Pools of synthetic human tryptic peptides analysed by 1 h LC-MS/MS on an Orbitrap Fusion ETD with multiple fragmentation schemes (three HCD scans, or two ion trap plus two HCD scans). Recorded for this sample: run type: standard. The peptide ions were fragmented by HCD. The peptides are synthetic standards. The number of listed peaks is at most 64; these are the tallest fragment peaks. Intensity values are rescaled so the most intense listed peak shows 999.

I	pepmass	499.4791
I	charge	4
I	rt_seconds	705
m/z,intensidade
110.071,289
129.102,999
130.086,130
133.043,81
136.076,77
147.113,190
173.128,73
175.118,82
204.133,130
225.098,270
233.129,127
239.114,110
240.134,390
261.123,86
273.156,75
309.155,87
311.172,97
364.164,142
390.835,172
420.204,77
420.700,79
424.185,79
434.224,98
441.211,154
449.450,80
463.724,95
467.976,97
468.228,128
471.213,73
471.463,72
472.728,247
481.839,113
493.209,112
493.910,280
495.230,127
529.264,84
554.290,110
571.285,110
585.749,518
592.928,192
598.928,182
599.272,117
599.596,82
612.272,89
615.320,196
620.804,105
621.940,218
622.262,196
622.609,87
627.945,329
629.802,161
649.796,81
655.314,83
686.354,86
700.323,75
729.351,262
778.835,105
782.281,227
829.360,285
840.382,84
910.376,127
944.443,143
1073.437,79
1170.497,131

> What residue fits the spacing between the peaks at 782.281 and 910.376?
Gap: 128.095 | Match: lysine (K) | Residue mass: 128.095

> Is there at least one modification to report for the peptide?
Yes - carbamidomethylation on C11 and carbamidomethylation on C14.

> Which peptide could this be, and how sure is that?
- ISHTEEKPYKC(cam)EEC(cam)GK	0.99

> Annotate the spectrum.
{"y1": 147.113, "y2": 204.133, "y3": 364.164, "y4": 493.209, "y5": 622.262, "y6": 782.281, "y7": 910.376, "y8": 1073.437, "y9": 1170.497, "y9++": 585.749, "y9+++": 390.835, "y10++": 649.796, "y12++": 778.835, "y13++": 829.360, "y14+++": 598.928, "y14++++": 449.450, "y15+++": 627.945, "y1-H2O": 129.102, "y1-NH3": 130.086, "a2": 173.128, "parent-NH3++++": 495.230, "H immonium": 110.071, "C(cam) immonium": 133.043, "Y immonium": 136.076}